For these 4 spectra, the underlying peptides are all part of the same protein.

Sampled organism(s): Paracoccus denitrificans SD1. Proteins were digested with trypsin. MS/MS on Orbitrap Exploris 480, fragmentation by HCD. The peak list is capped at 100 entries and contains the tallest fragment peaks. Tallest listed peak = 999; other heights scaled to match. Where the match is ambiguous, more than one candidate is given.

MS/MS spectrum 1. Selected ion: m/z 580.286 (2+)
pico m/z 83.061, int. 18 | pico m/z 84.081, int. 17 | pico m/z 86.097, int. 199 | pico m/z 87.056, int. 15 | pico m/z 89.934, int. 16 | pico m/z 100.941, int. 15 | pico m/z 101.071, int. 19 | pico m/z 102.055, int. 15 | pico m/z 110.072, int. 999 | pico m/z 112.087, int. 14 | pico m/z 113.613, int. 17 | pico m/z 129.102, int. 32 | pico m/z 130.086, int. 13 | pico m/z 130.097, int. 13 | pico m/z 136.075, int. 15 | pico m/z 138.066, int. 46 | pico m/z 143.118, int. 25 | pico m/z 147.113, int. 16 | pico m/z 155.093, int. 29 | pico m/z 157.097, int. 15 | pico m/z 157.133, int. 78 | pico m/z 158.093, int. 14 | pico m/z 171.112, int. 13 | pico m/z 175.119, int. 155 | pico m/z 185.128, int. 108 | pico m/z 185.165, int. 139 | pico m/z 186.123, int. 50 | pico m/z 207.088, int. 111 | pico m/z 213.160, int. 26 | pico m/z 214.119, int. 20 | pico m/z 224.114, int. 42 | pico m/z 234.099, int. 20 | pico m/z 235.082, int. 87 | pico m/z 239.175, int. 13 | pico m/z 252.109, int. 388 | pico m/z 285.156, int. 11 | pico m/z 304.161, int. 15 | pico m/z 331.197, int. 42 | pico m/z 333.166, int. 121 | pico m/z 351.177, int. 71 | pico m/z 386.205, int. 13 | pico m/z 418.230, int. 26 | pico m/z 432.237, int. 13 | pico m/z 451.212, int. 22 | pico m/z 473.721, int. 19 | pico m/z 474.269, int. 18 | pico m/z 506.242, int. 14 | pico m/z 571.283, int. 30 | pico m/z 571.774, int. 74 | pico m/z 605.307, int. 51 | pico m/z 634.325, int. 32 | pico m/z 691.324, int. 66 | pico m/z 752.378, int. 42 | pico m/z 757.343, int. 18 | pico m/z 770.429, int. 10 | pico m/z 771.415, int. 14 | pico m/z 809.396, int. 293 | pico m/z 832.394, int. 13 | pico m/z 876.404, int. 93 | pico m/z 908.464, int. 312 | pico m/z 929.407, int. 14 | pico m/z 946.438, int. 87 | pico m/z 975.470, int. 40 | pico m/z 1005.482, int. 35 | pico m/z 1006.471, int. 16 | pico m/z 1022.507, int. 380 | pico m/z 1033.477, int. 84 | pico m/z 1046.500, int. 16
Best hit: HNVGFMAVER
Match probability: 99%
Peak assignments: 110.072 = imm. H; 252.109 = b2; 1022.507 = y9; 908.464 = y8; 809.396 = y7; 175.119 = y1; 333.166 = b3-H2O; 235.082 = b2-NH3; 571.774 = p-NH3 2+; 351.177 = b3; 605.307 = y5; 186.123 = int(NV-CO); 224.114 = a2; 752.378 = y6; 1005.482 = y9-NH3; 129.102 = int(VG-CO); 571.283 = p-H2O 2+; 143.118 = int(AV-CO); 214.119 = int(NV); 234.099 = b2-H2O; 757.343 = b7; 474.269 = y4; 157.097 = int(VG); 102.055 = imm. E; 304.161 = y2; 87.056 = imm. N; 158.093 = y1-NH3; 112.087 = imm. R-NH3; 386.205 = y3-NH3; 171.112 = int(AV)

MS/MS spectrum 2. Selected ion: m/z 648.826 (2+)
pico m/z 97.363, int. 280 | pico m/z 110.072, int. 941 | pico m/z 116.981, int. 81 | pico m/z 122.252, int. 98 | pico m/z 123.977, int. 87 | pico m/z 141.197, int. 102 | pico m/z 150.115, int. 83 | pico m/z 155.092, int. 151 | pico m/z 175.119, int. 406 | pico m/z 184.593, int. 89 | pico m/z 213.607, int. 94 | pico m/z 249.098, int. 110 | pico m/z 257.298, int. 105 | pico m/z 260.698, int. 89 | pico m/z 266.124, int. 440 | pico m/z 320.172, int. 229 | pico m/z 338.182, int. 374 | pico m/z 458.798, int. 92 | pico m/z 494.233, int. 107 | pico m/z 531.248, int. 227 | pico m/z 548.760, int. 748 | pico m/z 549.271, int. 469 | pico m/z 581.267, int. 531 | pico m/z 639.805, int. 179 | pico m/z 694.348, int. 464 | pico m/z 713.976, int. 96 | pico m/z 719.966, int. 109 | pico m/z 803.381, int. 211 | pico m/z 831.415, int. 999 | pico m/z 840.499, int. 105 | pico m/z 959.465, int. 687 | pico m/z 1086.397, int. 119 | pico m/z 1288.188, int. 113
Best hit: SLHQHIGEGYR
Match probability: 99%
Peak assignments: 831.415 = y7; 110.072 = imm. H; 548.760 = y9 2+; 959.465 = b9; 581.267 = y5; 694.348 = y6; 266.124 = int(HQ); 175.119 = y1; 338.182 = b3; 320.172 = b3-H2O

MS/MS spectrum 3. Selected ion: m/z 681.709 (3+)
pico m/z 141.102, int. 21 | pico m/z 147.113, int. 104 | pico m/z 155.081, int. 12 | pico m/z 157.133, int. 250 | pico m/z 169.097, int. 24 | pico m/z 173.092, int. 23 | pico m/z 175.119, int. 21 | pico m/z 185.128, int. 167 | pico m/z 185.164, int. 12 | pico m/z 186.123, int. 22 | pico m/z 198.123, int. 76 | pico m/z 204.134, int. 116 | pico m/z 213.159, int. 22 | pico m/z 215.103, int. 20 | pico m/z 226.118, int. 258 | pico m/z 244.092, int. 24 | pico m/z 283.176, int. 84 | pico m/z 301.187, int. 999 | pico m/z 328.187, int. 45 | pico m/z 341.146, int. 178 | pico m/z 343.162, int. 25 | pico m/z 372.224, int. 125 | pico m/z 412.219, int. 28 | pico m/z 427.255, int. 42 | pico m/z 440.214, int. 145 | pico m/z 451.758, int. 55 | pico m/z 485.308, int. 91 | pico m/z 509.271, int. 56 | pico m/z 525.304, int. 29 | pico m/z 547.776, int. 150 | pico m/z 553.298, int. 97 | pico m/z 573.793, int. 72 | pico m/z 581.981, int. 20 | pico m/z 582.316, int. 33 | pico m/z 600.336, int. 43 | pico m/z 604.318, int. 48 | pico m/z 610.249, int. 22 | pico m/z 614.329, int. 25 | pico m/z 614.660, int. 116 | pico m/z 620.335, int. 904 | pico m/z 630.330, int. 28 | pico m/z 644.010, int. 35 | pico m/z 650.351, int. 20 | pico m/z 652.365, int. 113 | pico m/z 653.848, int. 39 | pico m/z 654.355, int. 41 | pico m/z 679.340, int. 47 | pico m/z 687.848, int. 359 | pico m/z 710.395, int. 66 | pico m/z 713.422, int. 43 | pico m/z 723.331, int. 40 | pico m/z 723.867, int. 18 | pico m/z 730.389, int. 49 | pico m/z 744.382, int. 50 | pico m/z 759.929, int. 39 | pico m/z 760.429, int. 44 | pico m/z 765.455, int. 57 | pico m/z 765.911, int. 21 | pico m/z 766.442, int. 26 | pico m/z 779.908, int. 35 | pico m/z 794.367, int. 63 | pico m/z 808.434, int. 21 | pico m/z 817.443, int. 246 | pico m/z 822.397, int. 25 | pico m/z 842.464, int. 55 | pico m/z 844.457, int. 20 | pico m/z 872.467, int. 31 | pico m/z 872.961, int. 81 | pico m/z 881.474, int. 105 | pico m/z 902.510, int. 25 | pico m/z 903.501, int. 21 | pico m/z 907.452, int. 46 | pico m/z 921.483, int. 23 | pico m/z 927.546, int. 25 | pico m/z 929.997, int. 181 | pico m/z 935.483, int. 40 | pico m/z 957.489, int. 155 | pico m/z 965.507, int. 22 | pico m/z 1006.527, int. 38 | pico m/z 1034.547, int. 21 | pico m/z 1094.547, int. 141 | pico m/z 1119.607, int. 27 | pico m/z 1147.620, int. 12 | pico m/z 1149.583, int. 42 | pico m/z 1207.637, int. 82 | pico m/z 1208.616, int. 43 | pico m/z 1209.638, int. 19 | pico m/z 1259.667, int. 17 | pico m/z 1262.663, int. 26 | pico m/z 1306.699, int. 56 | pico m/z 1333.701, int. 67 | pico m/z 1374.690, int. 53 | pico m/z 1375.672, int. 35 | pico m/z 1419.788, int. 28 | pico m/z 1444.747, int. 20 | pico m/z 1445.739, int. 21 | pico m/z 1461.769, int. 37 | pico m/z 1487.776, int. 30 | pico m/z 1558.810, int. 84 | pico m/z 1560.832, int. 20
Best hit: LAPQDVIVLHDELDLAPGK
Match probability: 99%
Peak assignments: 301.187 = y3; 620.335 = y17 3+; 226.118 = int(PQ); 157.133 = a2; 817.443 = y15 2+; 929.997 = y17 2+; 341.146 = int(PQD); 185.128 = b2; 957.489 = y9; 547.776 = y10 2+; 440.214 = int(PQDV); 1094.547 = y10; 372.224 = y4; 204.134 = y2; 652.365 = int(PQDVIV); 881.474 = y16 2+; 147.113 = y1; 553.298 = int(PQDVI); 485.308 = y5; 283.176 = y3-H2O; 1558.810 = b14; 1207.637 = y11; 872.961 = y16-NH3 2+; 198.123 = int(PQ-CO); 710.395 = y13 2+; 1306.699 = y12; 842.464 = y8; 604.318 = y11 2+; 328.187 = int(DVI); 760.429 = y14 2+ 13C; 713.422 = y7; 600.336 = y6; 427.255 = int(DVIV); 654.355 = y12 2+ 13C; 653.848 = y12 2+; 759.929 = y14 2+; 644.010 = y18 3+; 779.908 = b14 2+; 872.467 = y16-H2O 2+; 1419.788 = y13; 343.162 = int(QDV); 244.092 = int(QD); 169.097 = int(AP); 921.483 = y17-NH3 2+; 213.159 = int(VI); 186.123 = y2-H2O; 141.102 = int(AP-CO); 808.434 = y15-H2O 2+; 215.103 = int(DV); 185.164 = int(VI-CO); 155.081 = int(PG)

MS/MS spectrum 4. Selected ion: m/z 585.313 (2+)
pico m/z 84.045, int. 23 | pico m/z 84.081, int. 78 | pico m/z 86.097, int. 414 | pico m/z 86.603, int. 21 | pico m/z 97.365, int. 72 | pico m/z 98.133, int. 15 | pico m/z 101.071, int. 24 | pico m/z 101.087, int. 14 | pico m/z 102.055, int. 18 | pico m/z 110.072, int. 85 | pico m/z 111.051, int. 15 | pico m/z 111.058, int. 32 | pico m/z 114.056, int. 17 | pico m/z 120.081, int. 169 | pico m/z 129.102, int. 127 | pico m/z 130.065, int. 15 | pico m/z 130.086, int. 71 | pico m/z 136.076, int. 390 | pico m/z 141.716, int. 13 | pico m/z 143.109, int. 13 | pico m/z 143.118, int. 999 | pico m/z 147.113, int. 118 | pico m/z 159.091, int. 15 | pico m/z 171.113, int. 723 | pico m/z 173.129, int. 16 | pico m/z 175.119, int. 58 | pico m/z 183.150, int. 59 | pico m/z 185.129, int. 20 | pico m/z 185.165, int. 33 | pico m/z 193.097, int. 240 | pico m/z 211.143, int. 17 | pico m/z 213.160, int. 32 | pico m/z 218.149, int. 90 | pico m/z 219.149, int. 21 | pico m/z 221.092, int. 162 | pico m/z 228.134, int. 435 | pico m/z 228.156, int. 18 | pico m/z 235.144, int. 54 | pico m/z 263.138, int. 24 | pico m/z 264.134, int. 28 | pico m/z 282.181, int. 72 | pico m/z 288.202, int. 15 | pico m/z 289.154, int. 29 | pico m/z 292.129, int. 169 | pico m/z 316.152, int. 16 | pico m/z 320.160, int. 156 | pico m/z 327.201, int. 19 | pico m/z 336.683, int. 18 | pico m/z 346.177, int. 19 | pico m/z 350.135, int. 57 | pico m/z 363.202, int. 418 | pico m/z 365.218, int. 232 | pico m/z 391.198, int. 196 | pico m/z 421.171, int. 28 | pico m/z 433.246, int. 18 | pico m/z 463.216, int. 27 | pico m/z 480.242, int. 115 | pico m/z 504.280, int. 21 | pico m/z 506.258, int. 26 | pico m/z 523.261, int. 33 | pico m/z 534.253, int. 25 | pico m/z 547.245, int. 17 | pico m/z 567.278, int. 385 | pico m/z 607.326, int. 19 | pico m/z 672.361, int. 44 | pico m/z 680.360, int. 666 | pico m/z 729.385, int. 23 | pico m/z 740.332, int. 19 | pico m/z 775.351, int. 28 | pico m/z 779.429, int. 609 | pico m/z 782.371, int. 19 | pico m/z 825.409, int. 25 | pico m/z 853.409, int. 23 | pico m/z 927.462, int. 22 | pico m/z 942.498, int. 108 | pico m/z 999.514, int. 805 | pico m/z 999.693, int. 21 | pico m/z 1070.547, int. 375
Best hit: VAGYVLSDFAK
Match probability: 99%
Peak assignments: 143.118 = a2; 999.514 = y9; 171.113 = b2; 680.360 = y6; 779.429 = y7; 228.134 = b3; 363.202 = a4; 86.097 = imm. L/I; 136.076 = imm. Y; 567.278 = y5; 1070.547 = y10; 193.097 = int(GY-CO); 365.218 = y3; 391.198 = b4; 292.129 = int(AGY); 120.081 = imm. F; 221.092 = int(GY); 320.160 = int(GYV); 129.102 = y1-H2O; 147.113 = y1; 480.242 = y4; 942.498 = y8; 218.149 = y2; 84.081 = imm. K-NH3; 130.086 = y1-NH3; 350.135 = int(SDF); 235.144 = int(YV-CO); 185.165 = int(VL-CO); 213.160 = int(VL); 421.171 = int(SDFA); 463.216 = y4-NH3; 263.138 = int(YV); 433.246 = int(GYVL); 316.152 = int(LSD)

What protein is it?
Peptidyl-tRNA hydrolase (pth, A1B1H5).

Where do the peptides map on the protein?
HNVGFMAVER (19-28), LAPQDVIVLHDELDLAPGK (81-99), SLHQHIGEGYR (116-126), VAGYVLSDFAK (141-151).

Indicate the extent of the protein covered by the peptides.
Coverage 22% (51/235 residues).